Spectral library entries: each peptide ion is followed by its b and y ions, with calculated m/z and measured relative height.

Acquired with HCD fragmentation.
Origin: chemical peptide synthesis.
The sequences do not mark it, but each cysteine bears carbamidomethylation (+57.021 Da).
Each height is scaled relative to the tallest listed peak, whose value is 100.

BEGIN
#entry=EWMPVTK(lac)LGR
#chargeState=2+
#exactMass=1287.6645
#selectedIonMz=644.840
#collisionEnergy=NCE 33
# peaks
peak 175.119 / 5.4 y1
peak 232.140 / 3.2 y2
peak 316.129 / 21.8 b2
peak 323.698 / 0.4 y5^2
peak 345.224 / 4.1 y3
peak 373.232 / 0.4 y6^2
peak 421.758 / 14.1 y7^2
peak 447.170 / 1.2 b3
peak 487.279 / 1.7 y8^2
peak 545.341 / 5.5 y4
peak 646.388 / 21.6 y5
peak 745.457 / 10.1 y6
peak 842.509 / 100.0 y7
peak 973.550 / 16.7 y8
END

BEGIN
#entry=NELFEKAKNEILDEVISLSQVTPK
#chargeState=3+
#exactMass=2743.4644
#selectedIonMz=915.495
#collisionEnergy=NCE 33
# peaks
peak 147.113 / 36.5 y1
peak 244.093 / 31.2 b2
peak 244.166 / 100.0 y2
peak 330.190 / 7.4 y6^2
peak 345.213 / 74.6 y3
peak 357.177 / 11.7 b3
peak 444.282 / 10.9 y4
peak 572.340 / 11.5 y5
peak 659.372 / 33.2 y6
peak 772.456 / 22.1 y7
peak 859.488 / 46.7 y8
peak 972.572 / 37.2 y9
peak 1071.641 / 12.1 y10
peak 1200.683 / 7.8 y11
peak 1315.710 / 10.8 y12
peak 1315.718 / 10.8 y23^2
peak 1316.684 / 42.3 b11
peak 1428.794 / 7.8 y13
peak 1429.769 / 25.8 b12
END

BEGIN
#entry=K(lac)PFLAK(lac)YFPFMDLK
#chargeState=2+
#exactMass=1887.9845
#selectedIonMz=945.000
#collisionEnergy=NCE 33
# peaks
peak 147.113 / 47.2 y1
peak 260.197 / 20.8 y2
peak 298.176 / 37.3 b2
peak 375.224 / 8.6 y3
peak 445.245 / 100.0 b3
peak 558.329 / 13.4 b4
peak 629.366 / 22.8 b5
peak 750.385 / 70.1 y6
peak 829.482 / 15.9 b6
peak 897.454 / 44.9 y7
peak 992.545 / 15.9 b7
peak 1060.517 / 22.7 y8
peak 1139.614 / 14.7 b8
peak 1260.633 / 30.1 y9
peak 1331.670 / 45.2 y10
peak 1444.755 / 21.6 y11
END

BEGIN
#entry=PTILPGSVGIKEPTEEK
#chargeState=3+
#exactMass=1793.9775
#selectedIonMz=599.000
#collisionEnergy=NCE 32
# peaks
peak 147.113 / 24.9 y1
peak 199.108 / 28.3 b2
peak 253.626 / 1.2 y4^2
peak 276.155 / 11.4 y2
peak 312.192 / 29.6 b3
peak 405.198 / 6.3 y3
peak 425.276 / 7.8 b4
peak 430.722 / 2.3 y7^2
peak 487.264 / 1.5 y8^2
peak 515.774 / 4.3 y9^2
peak 522.329 / 0.3 b5
peak 579.350 / 0.9 b6
peak 603.298 / 13.9 y5
peak 608.825 / 1.7 y11^2
peak 637.335 / 9.0 y12^2
peak 645.377 / 2.2 b13^2
peak 685.862 / 100.0 y13^2
peak 732.341 / 6.1 y6
peak 742.404 / 28.2 y14^2
peak 798.946 / 1.8 y15^2
peak 822.472 / 1.2 b9
peak 849.470 / 2.5 y16^2
peak 860.436 / 10.0 y7
peak 935.556 / 0.9 b10
peak 1030.542 / 11.0 y9
peak 1129.610 / 0.9 y10
peak 1216.642 / 0.2 y11
peak 1273.663 / 3.4 y12
peak 1370.716 / 16.9 y13
peak 1483.800 / 0.3 y14
END

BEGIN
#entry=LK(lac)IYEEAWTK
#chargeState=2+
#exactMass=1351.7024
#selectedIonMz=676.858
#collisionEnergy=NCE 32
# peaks
peak 147.113 / 15.6 y1
peak 248.160 / 19.8 y2
peak 314.207 / 100.0 b2
peak 360.202 / 1.6 b5^2
peak 424.724 / 0.1 b6^2
peak 427.292 / 15.6 b3
peak 434.240 / 21.4 y3
peak 460.242 / 1.3 b7^2
peak 463.716 / 0.3 y7^2
peak 505.277 / 16.5 y4
peak 590.355 / 0.7 b4
peak 620.316 / 5.3 y9^2
peak 634.320 / 15.6 y5
peak 719.397 / 1.1 b5
peak 763.362 / 21.9 y6
peak 848.440 / 3.1 b6
peak 919.477 / 0.7 b7
peak 926.425 / 59.1 y7
peak 1039.510 / 73.2 y8
peak 1105.556 / 0.3 b8
peak 1206.604 / 0.4 b9
peak 1239.626 / 6.3 y9
END

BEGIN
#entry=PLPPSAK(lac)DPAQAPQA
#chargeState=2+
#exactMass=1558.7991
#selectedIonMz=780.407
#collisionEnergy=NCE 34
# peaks
peak 211.144 / 19.2 b2
peak 218.114 / 18.4 y2
peak 315.166 / 100.0 y3
peak 386.203 / 12.9 y4
peak 563.319 / 4.9 b6
peak 878.462 / 19.5 b8
peak 1046.552 / 5.1 b10
peak 1174.610 / 7.7 b11
peak 1245.647 / 12.5 b12
END

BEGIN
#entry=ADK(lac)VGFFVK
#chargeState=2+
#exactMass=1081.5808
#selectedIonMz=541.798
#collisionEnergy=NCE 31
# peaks
peak 147.113 / 63.0 y1
peak 187.071 / 23.3 b2
peak 246.181 / 27.7 y2
peak 387.187 / 79.0 b3
peak 393.250 / 13.1 y3
peak 419.211 / 7.5 b7^2
peak 540.318 / 14.5 y4
peak 597.340 / 100.0 y5
peak 696.408 / 76.7 y6
peak 837.414 / 1.8 b7
peak 896.524 / 21.9 y7
peak 936.483 / 6.4 b8
peak 1011.551 / 19.0 y8
END

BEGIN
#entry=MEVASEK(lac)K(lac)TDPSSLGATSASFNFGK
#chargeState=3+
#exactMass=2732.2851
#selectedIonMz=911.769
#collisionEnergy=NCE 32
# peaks
peak 147.113 / 85.2 y1
peak 204.134 / 42.5 y2
peak 261.090 / 99.9 b2
peak 350.177 / 2.2 y6^2
peak 351.203 / 28.9 y3
peak 360.159 / 83.1 b3
peak 429.211 / 3.4 y8^2
peak 431.196 / 33.1 b4
peak 465.246 / 11.4 y4
peak 515.254 / 5.2 y10^2
peak 518.228 / 23.2 b5
peak 600.306 / 11.1 y12^2
peak 612.314 / 51.0 y5
peak 647.271 / 5.1 b6
peak 735.865 / 27.9 y15^2
peak 770.383 / 16.6 y7
peak 824.393 / 9.3 b14^2
peak 857.415 / 100.0 y8
peak 943.960 / 9.6 y18^2
peak 958.463 / 82.9 y9
peak 1029.500 / 35.5 y10
peak 1047.503 / 16.3 b8
peak 1086.521 / 80.5 y11
peak 1148.550 / 24.0 b9
peak 1152.056 / 6.5 y21^2
peak 1187.574 / 1.6 y22^2
peak 1199.605 / 5.3 y12
peak 1263.577 / 43.5 b10
peak 1265.586 / 3.2 b23^2
peak 1373.670 / 2.5 y14
END

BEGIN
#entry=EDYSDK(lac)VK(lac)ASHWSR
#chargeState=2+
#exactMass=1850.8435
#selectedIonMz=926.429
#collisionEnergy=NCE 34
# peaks
peak 175.119 / 22.8 y1
peak 245.077 / 17.4 b2
peak 262.151 / 17.4 y2
peak 408.140 / 5.4 b3
peak 448.230 / 25.3 y3
peak 495.172 / 5.2 b4
peak 585.289 / 26.4 y4
peak 621.833 / 5.9 y9^2
peak 672.321 / 41.4 y5
peak 679.347 / 5.9 y10^2
peak 722.863 / 4.5 y11^2
peak 743.358 / 70.7 y6
peak 804.394 / 6.4 y12^2
peak 810.315 / 11.6 b6
peak 909.384 / 15.3 b7
peak 943.474 / 100.0 y7
peak 1042.543 / 59.7 y8
peak 1242.659 / 28.0 y9
peak 1357.686 / 26.1 y10
peak 1444.718 / 24.7 y11
END

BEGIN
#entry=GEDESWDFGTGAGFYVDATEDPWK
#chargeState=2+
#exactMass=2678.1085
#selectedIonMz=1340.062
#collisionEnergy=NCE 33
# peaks
peak 147.113 / 9.8 y1
peak 187.071 / 18.3 b2
peak 302.098 / 20.1 b3
peak 333.192 / 20.2 y2
peak 430.245 / 100.0 y3
peak 431.141 / 7.3 b4
peak 518.173 / 5.7 b5
peak 545.272 / 22.9 y4
peak 674.314 / 18.3 y5
peak 775.362 / 19.0 y6
peak 819.279 / 5.1 b7
peak 846.399 / 36.8 y7
peak 961.426 / 31.7 y8
peak 1060.495 / 16.4 y9
peak 1223.558 / 17.1 y10
peak 1370.626 / 6.3 y11
peak 1427.648 / 23.9 y12
peak 1498.685 / 8.5 y13
peak 1555.706 / 15.0 y14
peak 1656.754 / 6.6 y15
peak 1713.776 / 11.2 y16
peak 1860.844 / 5.7 y17
END

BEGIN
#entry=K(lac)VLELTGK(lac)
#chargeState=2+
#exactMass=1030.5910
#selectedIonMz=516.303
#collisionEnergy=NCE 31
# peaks
peak 219.134 / 77.9 y1
peak 276.155 / 100.0 y2
peak 300.192 / 26.7 b2
peak 377.203 / 19.5 y3
peak 413.276 / 19.8 b3
peak 490.287 / 3.9 y4
peak 542.318 / 24.1 b4
peak 655.403 / 8.3 b5
peak 732.414 / 0.4 y6
peak 756.450 / 8.0 b6
peak 813.472 / 4.8 b7
peak 831.482 / 1.0 y7
END

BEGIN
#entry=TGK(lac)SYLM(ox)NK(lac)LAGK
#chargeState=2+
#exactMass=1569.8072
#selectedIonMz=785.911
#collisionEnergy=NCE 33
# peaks
peak 147.113 / 10.2 y1
peak 159.076 / 3.0 b2
peak 204.134 / 17.3 y2
peak 275.171 / 21.5 y3
peak 359.193 / 34.1 b3
peak 388.255 / 12.5 y4
peak 446.225 / 5.6 b4
peak 588.372 / 5.7 y5
peak 592.287 / 2.6 b9^2
peak 702.414 / 9.6 y6
peak 722.372 / 100.0 b6
peak 849.450 / 13.6 y7
peak 962.534 / 14.4 y8
peak 983.450 / 1.9 b8
peak 1125.597 / 13.3 y9
peak 1212.629 / 22.2 y10
END